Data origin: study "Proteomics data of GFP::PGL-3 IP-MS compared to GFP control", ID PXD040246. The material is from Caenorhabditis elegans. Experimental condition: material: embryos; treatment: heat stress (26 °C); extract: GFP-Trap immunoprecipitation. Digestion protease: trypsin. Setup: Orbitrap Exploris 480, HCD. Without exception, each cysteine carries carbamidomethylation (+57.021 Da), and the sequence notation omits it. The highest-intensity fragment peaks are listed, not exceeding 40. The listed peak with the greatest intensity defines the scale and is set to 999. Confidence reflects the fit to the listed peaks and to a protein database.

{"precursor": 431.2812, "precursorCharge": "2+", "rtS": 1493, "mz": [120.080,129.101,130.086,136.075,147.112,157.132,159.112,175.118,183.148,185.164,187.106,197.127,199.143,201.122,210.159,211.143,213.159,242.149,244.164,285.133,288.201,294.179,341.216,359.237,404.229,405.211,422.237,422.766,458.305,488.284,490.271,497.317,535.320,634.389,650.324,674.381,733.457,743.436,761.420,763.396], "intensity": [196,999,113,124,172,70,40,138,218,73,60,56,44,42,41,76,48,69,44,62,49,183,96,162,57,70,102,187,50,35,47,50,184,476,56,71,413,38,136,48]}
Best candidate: KVVLQFK
Confidence: 0.99
Also possible: nothing close
Mods: none | Mass error: -0.6 ppm | Explained intensity: 70% | Backbone bonds with an ion: 6 of 6 | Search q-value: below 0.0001 | Taxon: Caenorhabditis elegans
Fragment matches: 147.11 (y1), 294.18 (y2), 422.24 (y3), 535.32 (y4), 634.39 (y5), 733.46 (y6), 129.10 (y1-H2O), 130.09 (y1-NH3), 404.23 (y3-H2O), 405.21 (y3-NH3), 210.16 (b2-H2O), 211.14 (b2-NH3), 422.77 (precursor-NH3++), 185.16 (internal VL-CO), 199.14 (internal VV), 213.16 (internal VL), 242.15 (internal LQ), 341.22 (internal VLQ), 488.28 (internal VLQF), 120.08 (imm. F)